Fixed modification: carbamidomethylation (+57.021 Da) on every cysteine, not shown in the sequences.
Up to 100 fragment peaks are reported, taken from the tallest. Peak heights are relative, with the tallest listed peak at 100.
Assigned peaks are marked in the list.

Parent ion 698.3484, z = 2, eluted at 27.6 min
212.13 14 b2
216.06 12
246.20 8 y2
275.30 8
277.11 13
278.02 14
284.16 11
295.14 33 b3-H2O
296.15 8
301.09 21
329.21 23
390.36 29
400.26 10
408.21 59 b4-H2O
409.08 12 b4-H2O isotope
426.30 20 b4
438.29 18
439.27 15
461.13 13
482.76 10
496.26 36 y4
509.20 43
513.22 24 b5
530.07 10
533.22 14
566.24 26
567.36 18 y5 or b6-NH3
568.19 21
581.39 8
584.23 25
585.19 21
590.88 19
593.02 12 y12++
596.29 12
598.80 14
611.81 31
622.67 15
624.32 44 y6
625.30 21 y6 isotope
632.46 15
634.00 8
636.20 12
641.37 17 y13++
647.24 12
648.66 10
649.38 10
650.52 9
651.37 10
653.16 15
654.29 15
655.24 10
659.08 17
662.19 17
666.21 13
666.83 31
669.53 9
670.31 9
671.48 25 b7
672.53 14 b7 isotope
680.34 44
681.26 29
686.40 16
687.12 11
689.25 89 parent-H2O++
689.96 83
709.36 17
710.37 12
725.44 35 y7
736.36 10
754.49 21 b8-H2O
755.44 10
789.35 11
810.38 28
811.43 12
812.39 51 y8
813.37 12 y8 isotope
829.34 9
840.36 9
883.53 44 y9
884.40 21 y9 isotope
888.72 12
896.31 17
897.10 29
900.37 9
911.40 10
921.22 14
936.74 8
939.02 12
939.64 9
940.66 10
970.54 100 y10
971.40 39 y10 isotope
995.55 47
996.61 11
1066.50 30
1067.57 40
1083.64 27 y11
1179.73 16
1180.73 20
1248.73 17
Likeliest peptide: NPTLSASTGASYAR
ID confidence: 99%
Modified residues: none
Elemental formula: C58H94N18O22
Share of listed intensity explained: 38%
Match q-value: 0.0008
Protein: 3-oxoacyl-[acyl-carrier-protein] synthase 3 (H641_00814, U1FFC8)
Location: 3-16
Species: Cutibacterium granulosum
Measured neutral mass: 1394.682 Da
Termini: one end was not made by the enzyme
Stretches of unproven order: G9-A10, S11-Y12, A13-R14

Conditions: Sample from Cutibacterium granulosum DSM 20700. Enzyme: trypsin. Data were collected with CID fragmentation on Orbitrap Fusion Lumos. Low-resolution MS/MS; allow 0.5 m/z on fragment masses.